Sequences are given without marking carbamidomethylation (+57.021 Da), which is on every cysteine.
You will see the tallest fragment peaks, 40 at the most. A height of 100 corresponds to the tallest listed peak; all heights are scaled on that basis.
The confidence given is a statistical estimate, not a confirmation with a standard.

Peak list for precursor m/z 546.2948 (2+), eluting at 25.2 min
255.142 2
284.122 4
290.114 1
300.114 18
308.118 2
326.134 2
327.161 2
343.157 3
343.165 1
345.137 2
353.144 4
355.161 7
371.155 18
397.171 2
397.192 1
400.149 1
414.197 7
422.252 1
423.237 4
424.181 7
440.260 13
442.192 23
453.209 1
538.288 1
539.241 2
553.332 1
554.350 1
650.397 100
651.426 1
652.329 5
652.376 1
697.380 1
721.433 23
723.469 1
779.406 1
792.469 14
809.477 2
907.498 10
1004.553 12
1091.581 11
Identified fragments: y4 440.260 | y6 +PL 650.397 | y7 +A 721.433 | y8 +A 792.469 | y9 +D 907.498 | y10 +P 1004.553 | b4 371.155 | b5 +A 442.192 | b6 +P 539.241 | b7 +L 652.329 | y2-17 255.142 | y4-18 422.252 | y4-17 423.237 | b4-18 353.144 | b5-18 424.181 | a5 414.197 | precursor 1091.581 | PDA internal 284.122 | PDAA internal 355.161
Likeliest peptide: SPDAAPLPAPR 99%
Monoisotopic mass: 1090.5771 Da
Error: -1.9 ppm
Share of listed intensity explained: 85%
Bond coverage: 7 of 10
Source protein: Aspartate-semialdehyde dehydrogenase (asd, A0A0H3CDS9)
Position in protein: 195-205
Protein's organism: Caulobacter vibrioides
Residues whose order the peaks leave open: P8-R11

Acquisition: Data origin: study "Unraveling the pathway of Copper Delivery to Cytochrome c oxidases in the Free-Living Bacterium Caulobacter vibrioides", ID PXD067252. The sample material stems from Caulobacter vibrioides NA1000. Conditions of this sample: strain: NA1000; material: whole cells. Peptides were produced with trypsin as the protease. Which instrument? timsTOF Pro.